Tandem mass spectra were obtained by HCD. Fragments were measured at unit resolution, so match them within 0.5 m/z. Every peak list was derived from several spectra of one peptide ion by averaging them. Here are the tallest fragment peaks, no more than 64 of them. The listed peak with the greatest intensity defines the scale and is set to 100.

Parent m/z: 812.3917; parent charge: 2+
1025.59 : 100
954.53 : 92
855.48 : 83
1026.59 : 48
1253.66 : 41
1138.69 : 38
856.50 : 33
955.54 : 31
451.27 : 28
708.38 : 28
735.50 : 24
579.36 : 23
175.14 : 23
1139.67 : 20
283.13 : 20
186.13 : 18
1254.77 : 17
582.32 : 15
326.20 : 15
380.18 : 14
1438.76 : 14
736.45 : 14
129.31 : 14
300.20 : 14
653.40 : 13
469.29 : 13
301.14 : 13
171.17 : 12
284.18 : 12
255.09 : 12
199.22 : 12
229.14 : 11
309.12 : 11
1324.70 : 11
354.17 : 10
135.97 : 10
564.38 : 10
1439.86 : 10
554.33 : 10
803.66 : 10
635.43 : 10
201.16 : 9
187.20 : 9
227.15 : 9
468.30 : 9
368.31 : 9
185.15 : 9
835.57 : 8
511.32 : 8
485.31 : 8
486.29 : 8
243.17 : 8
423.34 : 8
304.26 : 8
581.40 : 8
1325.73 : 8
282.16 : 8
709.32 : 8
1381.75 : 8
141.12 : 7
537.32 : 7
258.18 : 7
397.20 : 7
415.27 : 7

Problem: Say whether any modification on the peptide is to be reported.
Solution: No, there is none to report.

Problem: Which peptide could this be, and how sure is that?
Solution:
  ANGGADLAVFEQFER	high, 99%

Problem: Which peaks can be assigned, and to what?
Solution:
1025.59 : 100 y8
954.53 : 92 y7
855.48 : 83 y6
1026.59 : 48 y8 M+1
1253.66 : 41 y10
1138.69 : 38 y9
856.50 : 33 y6 M+1
955.54 : 31 y7 M+1
451.27 : 28 y3
708.38 : 28 y5
735.50 : 24 ?
579.36 : 23 y4
175.14 : 23 y1
1139.67 : 20 y9 M+1
283.13 : 20 b4-NH3
186.13 : 18 b2
1254.77 : 17 y10 M+1
582.32 : 15 b7-NH3
326.20 : 15 ?
380.18 : 14 ?
1438.76 : 14 y13
736.45 : 14 ?
129.31 : 14 ?
300.20 : 14 b4
653.40 : 13 b8-NH3
469.29 : 13 b6-NH3
301.14 : 13 ?
171.17 : 12 ?
284.18 : 12 ?
255.09 : 12 ?
199.22 : 12 ?
229.14 : 11 ?
309.12 : 11 ?
1324.70 : 11 y11
354.17 : 10 b5-NH3
135.97 : 10 ?
564.38 : 10 ?
1439.86 : 10 y13 M+1
554.33 : 10 ?
803.66 : 10 precursor-H2O²⁺
635.43 : 10 ?
201.16 : 9 ?
187.20 : 9 ?
227.15 : 9 ?
468.30 : 9 b6-H2O
368.31 : 9 ?
185.15 : 9 ?
835.57 : 8 ?
511.32 : 8 ?
485.31 : 8 ?
486.29 : 8 b6
243.17 : 8 b3
423.34 : 8 ?
304.26 : 8 y2
581.40 : 8 b7-H2O
1325.73 : 8 y11 M+1
282.16 : 8 b4-H2O
709.32 : 8 y5 M+1
1381.75 : 8 y12
141.12 : 7 ?
537.32 : 7 ?
258.18 : 7 ?
397.20 : 7 ?
415.27 : 7 ?

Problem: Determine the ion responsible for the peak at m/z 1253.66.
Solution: At m/z 1253.66: y10, corresponding to the last 10 residues (DLAVFEQFER), charge 1+.